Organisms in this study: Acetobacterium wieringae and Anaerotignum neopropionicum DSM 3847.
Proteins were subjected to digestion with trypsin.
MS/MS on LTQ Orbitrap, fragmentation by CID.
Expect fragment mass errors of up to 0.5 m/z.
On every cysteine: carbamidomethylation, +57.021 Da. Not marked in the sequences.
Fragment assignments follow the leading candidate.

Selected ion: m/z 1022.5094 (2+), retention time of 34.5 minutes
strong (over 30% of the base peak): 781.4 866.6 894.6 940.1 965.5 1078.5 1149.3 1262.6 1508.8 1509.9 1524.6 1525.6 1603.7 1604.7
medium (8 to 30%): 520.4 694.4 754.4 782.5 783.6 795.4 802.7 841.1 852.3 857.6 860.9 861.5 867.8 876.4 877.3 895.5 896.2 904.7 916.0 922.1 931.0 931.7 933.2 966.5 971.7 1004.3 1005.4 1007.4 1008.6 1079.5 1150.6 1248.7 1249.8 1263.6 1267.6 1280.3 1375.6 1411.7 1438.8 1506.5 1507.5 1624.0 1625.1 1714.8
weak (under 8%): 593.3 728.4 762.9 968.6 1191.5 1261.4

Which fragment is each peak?
* 520.4 = y5 or b5-H2O
* 762.9 = b14++
* 866.6 = y16++
* 876.4 = y8
* 916.0 = y17++
* 940.1 = b18++
* 965.5 = y18++
* 1150.6 = b11-H2O
* 1261.4 = y12
* 1375.6 = y13
* 1411.7 = b13
* 1506.5 = y14 or b14-H2O
* 1524.6 = b14
* 1525.6 = b14 M+1
* 1603.7 = y15
* 1604.7 = y15 M+1
* 1714.8 = y16-NH3

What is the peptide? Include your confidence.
{"NVVQPMNAQEGDKLPVSAF": "99%"}

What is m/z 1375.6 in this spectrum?
The ion observed at m/z 1375.6 is y13. It represents the last 13 residues (NAQEGDKLPVSAF), charge 1+.